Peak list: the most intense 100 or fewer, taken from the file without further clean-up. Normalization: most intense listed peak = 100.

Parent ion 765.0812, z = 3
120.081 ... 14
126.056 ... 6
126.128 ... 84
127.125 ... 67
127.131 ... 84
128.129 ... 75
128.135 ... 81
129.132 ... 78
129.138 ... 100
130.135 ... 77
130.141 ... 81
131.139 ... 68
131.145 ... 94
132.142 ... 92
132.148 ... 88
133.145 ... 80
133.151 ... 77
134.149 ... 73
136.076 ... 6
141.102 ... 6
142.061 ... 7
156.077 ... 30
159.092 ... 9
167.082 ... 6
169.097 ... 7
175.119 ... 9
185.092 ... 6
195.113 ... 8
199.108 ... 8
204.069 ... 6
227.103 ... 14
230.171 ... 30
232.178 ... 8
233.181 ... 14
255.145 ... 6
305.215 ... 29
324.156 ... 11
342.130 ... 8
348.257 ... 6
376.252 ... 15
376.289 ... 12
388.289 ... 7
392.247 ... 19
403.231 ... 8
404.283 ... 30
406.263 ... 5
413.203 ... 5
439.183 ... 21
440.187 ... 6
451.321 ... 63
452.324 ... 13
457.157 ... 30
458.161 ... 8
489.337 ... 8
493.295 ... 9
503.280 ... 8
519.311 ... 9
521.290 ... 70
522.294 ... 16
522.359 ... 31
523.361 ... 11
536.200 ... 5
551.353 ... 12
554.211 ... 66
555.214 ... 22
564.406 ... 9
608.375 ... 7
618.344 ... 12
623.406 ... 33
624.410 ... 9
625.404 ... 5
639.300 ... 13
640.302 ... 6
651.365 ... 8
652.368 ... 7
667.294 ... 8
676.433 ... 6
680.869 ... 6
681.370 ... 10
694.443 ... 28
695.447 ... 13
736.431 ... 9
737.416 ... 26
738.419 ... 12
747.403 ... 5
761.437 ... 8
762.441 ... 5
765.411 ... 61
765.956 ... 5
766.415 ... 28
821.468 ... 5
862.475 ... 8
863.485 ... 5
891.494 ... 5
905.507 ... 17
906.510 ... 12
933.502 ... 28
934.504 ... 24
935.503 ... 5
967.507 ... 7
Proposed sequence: [TMTpro]-SEPFPAPPEDDIATAK[TMTpro]
Estimated confidence: 0.99
Molecular formula: C91[13C]14H163N19[15N]4O33 | Share of listed intensity explained: 78% | Cleavages seen: 8 of 15 | Species: Rattus norvegicus | Precursor neutral mass: 2292.222 Da
Peak labels: [(120.08, "imm F"), (126.13, "reporter ion"), (127.13, "reporter ion"), (127.13, "reporter ion"), (128.13, "reporter ion"), (128.14, "reporter ion"), (129.13, "reporter ion"), (129.14, "reporter ion"), (130.14, "reporter ion"), (130.14, "reporter ion"), (131.14, "reporter ion"), (131.15, "reporter ion"), (132.14, "reporter ion"), (132.15, "reporter ion"), (133.15, "reporter ion"), (133.15, "reporter ion"), (134.15, "reporter ion"), (305.22, "cleaved tag"), (324.16, "internal-PPE"), (342.13, "internal-PED"), (392.25, "b1+"), (439.18, "internal-PPED"), (440.19, "internal-PPED isotope"), (451.32, "y1+"), (452.32, "y1+ isotope"), (457.16, "internal-PEDD"), (458.16, "internal-PEDD isotope"), (493.30, "a2+"), (503.28, "b2-H2O+"), (521.29, "b2+"), (522.29, "b2+ isotope"), (522.36, "y2+"), (523.36, "y2+ isotope"), (554.21, "internal-PPEDD"), (555.21, "internal-PPEDD isotope"), (618.34, "b3+"), (623.41, "y3+"), (624.41, "y3+ isotope"), (667.29, "internal-PPEDDI"), (676.43, "y4-H2O+"), (680.87, "y10++"), (681.37, "y10++ isotope"), (694.44, "y4+"), (695.45, "y4+ isotope"), (747.40, "b4-H2O+"), (905.51, "a6+"), (906.51, "a6+ isotope"), (933.50, "b6+"), (934.50, "b6+ isotope"), (935.50, "b6+ 2nd isotope")]

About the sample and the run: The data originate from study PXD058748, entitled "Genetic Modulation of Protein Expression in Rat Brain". Origin (species): Rattus norvegicus. The protease here was trypsin. Acquired on Orbitrap Fusion with HCD.